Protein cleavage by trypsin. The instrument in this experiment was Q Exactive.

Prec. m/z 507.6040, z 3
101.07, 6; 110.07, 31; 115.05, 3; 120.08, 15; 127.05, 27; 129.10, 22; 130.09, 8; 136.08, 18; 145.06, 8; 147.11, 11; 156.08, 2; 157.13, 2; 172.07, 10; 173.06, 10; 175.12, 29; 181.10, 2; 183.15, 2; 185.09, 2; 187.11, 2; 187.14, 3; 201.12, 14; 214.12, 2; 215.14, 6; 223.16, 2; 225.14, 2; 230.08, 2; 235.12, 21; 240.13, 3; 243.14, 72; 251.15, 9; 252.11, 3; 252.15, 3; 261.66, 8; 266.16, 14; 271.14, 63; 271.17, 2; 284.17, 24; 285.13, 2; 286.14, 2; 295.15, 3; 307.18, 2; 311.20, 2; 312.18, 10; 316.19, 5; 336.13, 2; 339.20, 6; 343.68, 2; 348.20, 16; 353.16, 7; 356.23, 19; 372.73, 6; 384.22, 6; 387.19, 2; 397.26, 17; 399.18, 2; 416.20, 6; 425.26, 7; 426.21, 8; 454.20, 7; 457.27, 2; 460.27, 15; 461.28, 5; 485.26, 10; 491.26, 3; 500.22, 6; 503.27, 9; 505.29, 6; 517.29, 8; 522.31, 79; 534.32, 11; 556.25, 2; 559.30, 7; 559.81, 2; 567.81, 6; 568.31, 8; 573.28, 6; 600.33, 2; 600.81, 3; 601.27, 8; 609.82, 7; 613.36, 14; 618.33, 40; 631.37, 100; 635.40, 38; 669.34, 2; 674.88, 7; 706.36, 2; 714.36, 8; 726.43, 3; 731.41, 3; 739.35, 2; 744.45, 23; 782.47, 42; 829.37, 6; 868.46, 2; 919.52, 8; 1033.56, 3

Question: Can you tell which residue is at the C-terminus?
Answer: It is arginine (R).

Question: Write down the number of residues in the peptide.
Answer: 13 amino acid residues.

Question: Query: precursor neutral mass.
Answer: 1519.790 Da, obtained as 3 × (m/z − 1.00728).

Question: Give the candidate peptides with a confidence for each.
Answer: GDITTNHFLPIHR [firm]

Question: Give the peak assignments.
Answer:
imm(H): 110.07
imm(F): 120.08
a2: 145.06
b2: 173.06
y1: 175.12
y4^2: 261.66
b3: 286.14
y2-NH3: 295.15
y2: 312.18
int ITT: 316.19
int PIH: 348.20
int TNH: 353.16
b4: 387.19
y3: 425.26
int TTNH: 454.20
y7^2: 460.27
int TNHF: 500.22
y4-NH3: 505.29
y8^2: 517.29
y4: 522.31
y9-NH3^2: 559.30
y9^2: 567.81
y9^2+i: 568.31
y10-NH3^2: 609.82
y10^2: 618.33
y5: 635.40
y11^2: 674.88
b7: 739.35
y6: 782.47
y7: 919.52
y8: 1033.56

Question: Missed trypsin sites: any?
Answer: No.